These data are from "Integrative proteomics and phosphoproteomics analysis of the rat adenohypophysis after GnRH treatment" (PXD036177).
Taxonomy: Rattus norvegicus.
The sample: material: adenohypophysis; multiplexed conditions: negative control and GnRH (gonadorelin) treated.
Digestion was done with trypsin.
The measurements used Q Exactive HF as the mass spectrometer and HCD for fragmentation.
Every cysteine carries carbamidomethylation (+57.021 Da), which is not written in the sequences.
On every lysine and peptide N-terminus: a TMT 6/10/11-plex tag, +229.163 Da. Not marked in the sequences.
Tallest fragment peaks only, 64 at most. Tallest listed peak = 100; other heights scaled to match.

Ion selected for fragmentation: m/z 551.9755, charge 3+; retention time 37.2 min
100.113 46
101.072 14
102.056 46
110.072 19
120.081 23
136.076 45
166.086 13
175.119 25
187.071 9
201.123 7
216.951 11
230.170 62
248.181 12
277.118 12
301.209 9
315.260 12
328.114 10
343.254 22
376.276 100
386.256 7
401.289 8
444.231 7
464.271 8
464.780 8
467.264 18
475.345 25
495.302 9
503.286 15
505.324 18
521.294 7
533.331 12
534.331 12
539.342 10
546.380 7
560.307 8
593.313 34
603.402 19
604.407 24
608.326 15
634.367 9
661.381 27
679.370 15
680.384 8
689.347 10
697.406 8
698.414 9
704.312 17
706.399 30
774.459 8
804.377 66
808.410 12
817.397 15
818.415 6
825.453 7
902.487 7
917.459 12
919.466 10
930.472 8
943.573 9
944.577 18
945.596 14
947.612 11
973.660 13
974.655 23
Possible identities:
1. AYEILSNEEK: almost certain, 99%
Modified residues: only the fixed ones
Calculated monoisotopic mass: 1652.9027 Da
Precursor mass error: +1.2 ppm
Share of listed intensity explained: 32%
Bonds covered: 7 of 9
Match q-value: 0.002
From protein: DnaJ homolog subfamily C member 16 (Dnajc16, Q5FVM7)
Position in protein: 76-85
Species: Rattus norvegicus
Observed mass: 1652.905 Da
Annotated peaks:
y1 376.276
y2 505.324
y3 634.367
b1 301.209
b2 464.271
b3 593.313
b4 706.399
y5-NH3 818.415
immonium E 102.056
immonium Y 136.076
tag ion 230.170